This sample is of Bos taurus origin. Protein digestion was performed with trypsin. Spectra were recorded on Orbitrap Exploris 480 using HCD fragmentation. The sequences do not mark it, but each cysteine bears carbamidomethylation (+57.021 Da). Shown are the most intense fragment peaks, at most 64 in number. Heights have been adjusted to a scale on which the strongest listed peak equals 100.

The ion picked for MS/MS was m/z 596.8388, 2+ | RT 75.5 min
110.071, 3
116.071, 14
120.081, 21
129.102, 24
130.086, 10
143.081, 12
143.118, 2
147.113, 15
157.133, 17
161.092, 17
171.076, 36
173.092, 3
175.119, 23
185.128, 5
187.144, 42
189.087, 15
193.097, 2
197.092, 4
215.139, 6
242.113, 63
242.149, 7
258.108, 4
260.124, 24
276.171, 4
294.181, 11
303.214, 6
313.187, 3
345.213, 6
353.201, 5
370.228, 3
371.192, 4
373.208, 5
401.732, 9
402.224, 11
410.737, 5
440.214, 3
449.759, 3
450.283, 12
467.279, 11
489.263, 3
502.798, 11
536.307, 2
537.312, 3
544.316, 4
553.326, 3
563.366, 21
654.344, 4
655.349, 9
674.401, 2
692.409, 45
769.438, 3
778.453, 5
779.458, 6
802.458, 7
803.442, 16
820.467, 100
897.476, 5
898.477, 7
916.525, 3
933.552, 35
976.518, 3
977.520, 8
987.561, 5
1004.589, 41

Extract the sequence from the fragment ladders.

The precursor appears at m/z 596.8388 with charge 2+; its neutral mass is 1191.663 Da.

y series read C-terminus first; origin at water plus a proton (19.018):
y1 175.119: +156.101 = R
y2 303.214: +128.095 = K
y3 450.283: +147.069 = F
y4 563.366: +113.083 = L/I
y5 692.409: +129.043 = E
y6 820.467: +128.058 = Q
y7 933.552: +113.085 = L/I
y8 1004.589: +71.037 = A
From the last y ion to the whole peptide (MH+): 188.08 = a gap, perhaps G + M, or S + T

For the b series, read from the N-terminus and start from a proton (1.007):
b2 189.087: +188.080 = a gap, perhaps G + M, or S + T
b3 260.124: +71.037 = A
b4 373.208: +113.084 = L/I

From these steps alone: (188.080 Da)ALQELFKR. I and L are not distinguished.

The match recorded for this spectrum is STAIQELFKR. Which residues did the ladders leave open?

188.080: ST, 188.080 by calculation
The peptide's calculated mass is 1191.661 Da.

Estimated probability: 0.99
What each peak is:
ion	m/z
y1	175.119
y2	303.214
y3	450.283
y4	563.366
y5	692.409
y6	820.467
y6++	410.737
y7	933.552
y7++	467.279
y8	1004.589
y8++	502.798
y9++	553.326
b2	189.087
b3	260.124
b4	373.208
y5-H2O	674.401
y6-H2O	802.458
y6-NH3	803.442
y6-H2O++	401.732
y6-NH3++	402.224
y7-NH3	916.525
y8-NH3	987.561
y9-H2O++	544.316
b2-H2O	171.076
b3-H2O	242.113
a2	161.092
a4	345.213
AI-CO internal	157.133
TA internal	173.092
AI internal	185.128
IQ internal	242.149
QE internal	258.108
FK internal	276.171
AIQ internal	313.187
IQE internal	371.192
imm(F)	120.081